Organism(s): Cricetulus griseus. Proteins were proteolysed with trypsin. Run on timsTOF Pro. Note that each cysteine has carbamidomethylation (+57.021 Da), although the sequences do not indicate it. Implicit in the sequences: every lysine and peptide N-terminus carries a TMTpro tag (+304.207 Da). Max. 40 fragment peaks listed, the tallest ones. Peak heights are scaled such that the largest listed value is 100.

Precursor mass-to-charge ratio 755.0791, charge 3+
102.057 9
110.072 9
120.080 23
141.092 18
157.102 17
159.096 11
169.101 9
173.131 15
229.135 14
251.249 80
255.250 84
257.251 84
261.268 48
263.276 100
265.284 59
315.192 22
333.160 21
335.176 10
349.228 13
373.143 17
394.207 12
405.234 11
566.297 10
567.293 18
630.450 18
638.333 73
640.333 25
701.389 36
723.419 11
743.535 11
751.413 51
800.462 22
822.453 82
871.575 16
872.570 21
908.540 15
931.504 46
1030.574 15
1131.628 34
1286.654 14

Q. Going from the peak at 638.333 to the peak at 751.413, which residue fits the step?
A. The interval measures 113.080 and matches leucine or isoleucine (L/I), residue mass 113.084.

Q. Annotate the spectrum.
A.
y7: 701.389
y8: 800.462
y9: 931.504
y10: 1030.574
y11: 1131.628
b2: 567.293
b3: 638.333
b4: 751.413
b5: 822.453
a4: 723.419

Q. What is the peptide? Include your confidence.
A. MMAIAPNVTVMVGELVGAR
Confidence in the match: 0.99

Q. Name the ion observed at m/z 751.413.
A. m/z 751.413 is labelled b4, which refers to the first 4 residues (MMAI), charge 1+.

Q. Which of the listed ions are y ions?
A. y7, y8, y9, y10 and y11.

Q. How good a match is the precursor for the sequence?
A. Calculated m/z: 755.0814; error: -3.0 ppm.

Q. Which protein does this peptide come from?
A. Nucleolar protein 58 (Nop58, A0A8C2MFF6), residues 279 to 297 (shared; other genes: 1).